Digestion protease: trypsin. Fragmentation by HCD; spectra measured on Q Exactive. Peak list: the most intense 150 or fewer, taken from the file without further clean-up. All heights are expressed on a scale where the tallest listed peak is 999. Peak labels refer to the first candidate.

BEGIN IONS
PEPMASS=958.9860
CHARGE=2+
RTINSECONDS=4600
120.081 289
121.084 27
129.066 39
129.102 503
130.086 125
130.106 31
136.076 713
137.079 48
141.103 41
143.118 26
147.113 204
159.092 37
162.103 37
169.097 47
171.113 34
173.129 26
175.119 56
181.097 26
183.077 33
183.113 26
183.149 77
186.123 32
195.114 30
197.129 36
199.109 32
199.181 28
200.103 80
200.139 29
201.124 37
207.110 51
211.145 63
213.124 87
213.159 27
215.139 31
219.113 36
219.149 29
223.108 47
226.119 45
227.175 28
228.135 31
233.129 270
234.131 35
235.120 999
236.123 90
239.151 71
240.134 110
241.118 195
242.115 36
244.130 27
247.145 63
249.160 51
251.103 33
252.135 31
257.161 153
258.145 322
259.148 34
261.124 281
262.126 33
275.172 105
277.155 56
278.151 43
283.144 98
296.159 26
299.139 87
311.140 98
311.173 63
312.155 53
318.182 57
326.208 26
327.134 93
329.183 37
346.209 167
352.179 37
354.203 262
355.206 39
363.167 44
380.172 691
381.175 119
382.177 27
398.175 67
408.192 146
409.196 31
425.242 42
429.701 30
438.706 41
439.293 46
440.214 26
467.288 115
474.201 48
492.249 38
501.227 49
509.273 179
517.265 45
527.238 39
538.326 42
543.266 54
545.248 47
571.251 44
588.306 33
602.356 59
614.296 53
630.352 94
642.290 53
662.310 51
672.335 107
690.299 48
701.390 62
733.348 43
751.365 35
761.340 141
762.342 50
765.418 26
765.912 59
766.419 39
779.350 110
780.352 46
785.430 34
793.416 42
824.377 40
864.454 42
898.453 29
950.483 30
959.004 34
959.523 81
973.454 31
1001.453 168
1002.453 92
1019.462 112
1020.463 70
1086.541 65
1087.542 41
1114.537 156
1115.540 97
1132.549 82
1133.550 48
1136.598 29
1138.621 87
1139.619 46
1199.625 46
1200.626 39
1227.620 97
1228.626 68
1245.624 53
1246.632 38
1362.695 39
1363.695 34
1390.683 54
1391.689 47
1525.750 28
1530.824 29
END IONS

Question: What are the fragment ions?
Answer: 147.113: y1 +K, 275.172: y2 +Q, 346.209: y3 +A, 509.273: y4 +Y, 672.335: y5 +Y, 1138.621: y9, 235.120: b2 +HP, 545.248: b4 +YF, 779.350: b6 +YA, 438.706: b7++ +P, 1019.462: b8 +E[+14.0157], 1132.549: b9 +L, 1245.624: b10 +L, 129.102: y1-H2O, 130.086: y1-NH3, 257.161: y2-H2O, 258.145: y2-NH3, 329.183: y3-NH3, 492.249: y4-NH3, 380.172: b3-H2O, 527.238: b4-H2O, 690.299: b5-H2O, 761.340: b6-H2O, 429.701: b7-H2O++, 1001.453: b8-H2O, 501.227: b8-H2O++, 1114.537: b9-H2O, 1227.620: b10-H2O, 1390.683: b11-H2O, 141.103: int(AP-CO), 169.097: int(AP), 199.181: int(LL-CO), 200.103: int(AQ), 213.124: int(PE[+14.0157]-CO), 223.108: int(PE[+14.0157]-H2O), 227.175: int(LL), 233.129: int(PY-CO), 241.118: int(PE[+14.0157]), 249.160: int(LY-CO), 261.124: int(PY), 277.155: int(LY), 283.144: int(YF-CO), 299.139: int(YY-CO), 311.140: int(YF), 312.155: int(APE[+14.0157]), 327.134: int(YY), 354.203: int(PE[+14.0157]L), 363.167: int(YAQ), 382.177: int(FYA), 408.192: int(PYF), 425.242: int(APE[+14.0157]L), 467.288: int(PE[+14.0157]LL), 474.201: int(YFY), 630.352: int(PE[+14.0157]LLY), 642.290: int(PYFYA), 793.416: int(PE[+14.0157]LLYY), 120.081: Imm-F, 136.076: Imm-Y, 121.084: Imm-F isotope, 130.106: y1-H2O isotope, 137.079: Imm-Y isotope, 234.131: int(PY-CO) isotope, 236.123: b2 isotope, 259.148: y2-NH3 isotope, 262.126: int(PY) isotope, 355.206: int(PE[+14.0157]L) isotope, 381.175: b3-H2O isotope, 409.196: int(PYF) isotope, 762.342: b6-H2O isotope, 780.352: b6 isotope, 1002.453: b8-H2O isotope, 1020.463: b8 isotope, 1115.540: b9-H2O isotope, 1133.550: b9 isotope, 1139.619: y9 isotope, 1228.626: b10-H2O isotope, 1246.632: b10 isotope, 1391.689: b11-H2O isotope

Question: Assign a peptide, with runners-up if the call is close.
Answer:
1. HPYFYAPE[+14.0157]LLYYAQK - fairly high, 90%

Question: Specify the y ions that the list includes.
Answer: y1, y2, y3, y4, y5 and y9.

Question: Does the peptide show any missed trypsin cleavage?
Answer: The peptide contains none.

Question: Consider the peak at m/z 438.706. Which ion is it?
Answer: m/z: 438.706 | Ion: b7++ | Description: the first 7 residues (HPYFYAP), charge 2+

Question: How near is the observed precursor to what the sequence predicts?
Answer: Calculated m/z: 958.9827; error: +3.4 ppm.